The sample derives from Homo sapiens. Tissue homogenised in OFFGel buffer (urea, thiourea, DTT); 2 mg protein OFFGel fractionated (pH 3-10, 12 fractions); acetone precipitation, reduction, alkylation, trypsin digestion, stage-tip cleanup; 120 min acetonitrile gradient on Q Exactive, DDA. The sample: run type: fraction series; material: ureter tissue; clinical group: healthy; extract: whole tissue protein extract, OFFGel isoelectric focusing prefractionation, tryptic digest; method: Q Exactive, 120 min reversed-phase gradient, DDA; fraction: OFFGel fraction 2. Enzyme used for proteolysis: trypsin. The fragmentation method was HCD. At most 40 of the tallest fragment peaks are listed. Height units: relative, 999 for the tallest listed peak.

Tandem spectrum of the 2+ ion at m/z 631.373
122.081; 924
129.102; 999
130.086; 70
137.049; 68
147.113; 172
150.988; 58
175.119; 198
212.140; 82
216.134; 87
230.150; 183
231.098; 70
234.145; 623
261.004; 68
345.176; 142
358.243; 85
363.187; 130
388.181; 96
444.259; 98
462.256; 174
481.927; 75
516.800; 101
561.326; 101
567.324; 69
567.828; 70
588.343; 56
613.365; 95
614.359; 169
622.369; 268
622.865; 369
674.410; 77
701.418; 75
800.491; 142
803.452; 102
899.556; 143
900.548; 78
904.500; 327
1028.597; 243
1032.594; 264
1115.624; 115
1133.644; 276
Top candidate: KTKTEIVVESK (0.99)
Formula: C55H100N14O19 | Calculated monoisotopic mass: 1260.7289 Da | Bond coverage: 10 of 10 | Protein: Synemin (SYNM, O15061) | Protein positions: 681-691 | Species: Homo sapiens | Residues whose order the peaks leave open: none
Peaks accounted for: 129.102 [y1-H2O+], 130.086 [y1-NH3+], 147.113 [y1+], 212.140 [b2-H2O+], 216.134 [y2-H2O+], 230.150 [b2+], 231.098 [internal TE], 234.145 [y2+], 345.176 [y3-H2O+], 358.243 [b3+], 363.187 [y3+], 462.256 [y4+], 516.800 [y9++], 561.326 [y5+], 567.324 [y10++], 567.828 [y10++ iso1], 622.369 [precursor-H2O++], 622.865 [precursor-NH3++], 674.410 [y6+], 701.418 [b6+], 800.491 [b7+], 803.452 [y7+], 899.556 [b8+], 904.500 [y8+], 1028.597 [b9+], 1032.594 [y9+], 1115.624 [b10+], 1133.644 [y10+]